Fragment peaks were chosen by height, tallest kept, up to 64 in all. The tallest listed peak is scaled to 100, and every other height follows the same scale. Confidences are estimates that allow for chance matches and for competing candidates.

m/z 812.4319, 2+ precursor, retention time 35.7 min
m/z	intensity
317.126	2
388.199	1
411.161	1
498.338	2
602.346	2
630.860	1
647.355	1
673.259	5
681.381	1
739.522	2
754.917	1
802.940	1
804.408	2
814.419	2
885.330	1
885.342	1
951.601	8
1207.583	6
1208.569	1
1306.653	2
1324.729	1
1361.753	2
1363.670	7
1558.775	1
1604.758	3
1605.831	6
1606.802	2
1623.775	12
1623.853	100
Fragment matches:
498.338	y4
739.522	y6 +IK
951.601	y8 +PD
602.346	y10++ +HD
630.860	y11++ +G
1361.753	y12 +T
681.381	y12++
754.917	y13++ +F
673.259	b6
885.342	b8 +PD
1623.853	prec
Matches:
* DFTGHDPDIKPLLR, probability 90%
Molecular formula: C73H114N20O22 | Matched intensity: 71% | Cleavages seen: 7 of 13

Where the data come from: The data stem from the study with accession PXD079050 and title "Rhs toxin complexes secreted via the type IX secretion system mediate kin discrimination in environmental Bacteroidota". Taxon: Chryseobacterium nematophagum. Sample details: material: culture supernatant (secreted proteins); time: overnight culture; extract: TCA precipitation. The protease used was trypsin. The data come from timsTOF HT.